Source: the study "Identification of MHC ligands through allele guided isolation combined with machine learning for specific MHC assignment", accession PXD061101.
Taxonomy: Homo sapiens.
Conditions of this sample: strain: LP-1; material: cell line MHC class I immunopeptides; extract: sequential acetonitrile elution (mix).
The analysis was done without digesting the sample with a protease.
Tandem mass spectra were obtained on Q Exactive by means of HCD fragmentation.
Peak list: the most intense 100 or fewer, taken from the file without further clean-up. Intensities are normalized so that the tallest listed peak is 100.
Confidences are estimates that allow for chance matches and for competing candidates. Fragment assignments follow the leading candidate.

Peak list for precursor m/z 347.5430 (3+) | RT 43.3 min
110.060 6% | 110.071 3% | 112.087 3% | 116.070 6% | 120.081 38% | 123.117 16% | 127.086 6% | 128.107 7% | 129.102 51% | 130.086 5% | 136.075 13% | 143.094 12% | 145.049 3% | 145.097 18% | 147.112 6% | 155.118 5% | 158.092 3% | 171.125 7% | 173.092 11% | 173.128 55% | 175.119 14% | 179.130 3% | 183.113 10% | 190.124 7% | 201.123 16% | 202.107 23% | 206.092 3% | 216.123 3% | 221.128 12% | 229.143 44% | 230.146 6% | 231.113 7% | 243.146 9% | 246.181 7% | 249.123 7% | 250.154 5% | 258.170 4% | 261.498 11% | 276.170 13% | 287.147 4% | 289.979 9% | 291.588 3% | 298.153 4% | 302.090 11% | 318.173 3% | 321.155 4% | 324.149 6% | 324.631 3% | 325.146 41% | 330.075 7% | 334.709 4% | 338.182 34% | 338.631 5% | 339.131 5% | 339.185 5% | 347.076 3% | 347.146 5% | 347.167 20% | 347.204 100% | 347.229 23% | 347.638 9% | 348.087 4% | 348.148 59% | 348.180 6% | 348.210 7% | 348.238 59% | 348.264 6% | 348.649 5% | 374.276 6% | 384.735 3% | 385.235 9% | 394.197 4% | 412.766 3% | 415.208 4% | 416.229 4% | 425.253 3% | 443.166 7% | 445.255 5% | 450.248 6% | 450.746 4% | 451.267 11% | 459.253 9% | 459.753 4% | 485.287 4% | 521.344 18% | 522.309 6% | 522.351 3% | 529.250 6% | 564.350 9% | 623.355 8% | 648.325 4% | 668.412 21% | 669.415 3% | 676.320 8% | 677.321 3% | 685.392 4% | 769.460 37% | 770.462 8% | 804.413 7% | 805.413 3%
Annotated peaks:
147.112 → y1
246.181 → y2
374.276 → y3
521.344 → y4
668.412 → y5
334.709 → y5++
769.460 → y6
385.235 → y6++
485.287 → y8++
173.092 → b2
129.102 → y1-H2O
130.086 → y1-NH3
179.130 → y3-NH3++
145.097 → a2
522.309 → internal FFKV
120.081 → immonium F
522.351 → y4 M+1
669.415 → y5 M+1
770.462 → y6 M+1
Assignment: ATVTFFKVK
Confidence: 0.99
Elemental formula: C51H81N11O12; Monoisotopic mass: 1039.6066 Da; Error: +0.5 ppm; Matched intensity: 22%; Bonds covered: 8 of 8; Neutral mass: 1039.607 Da; Order not fixed by the main ion series: none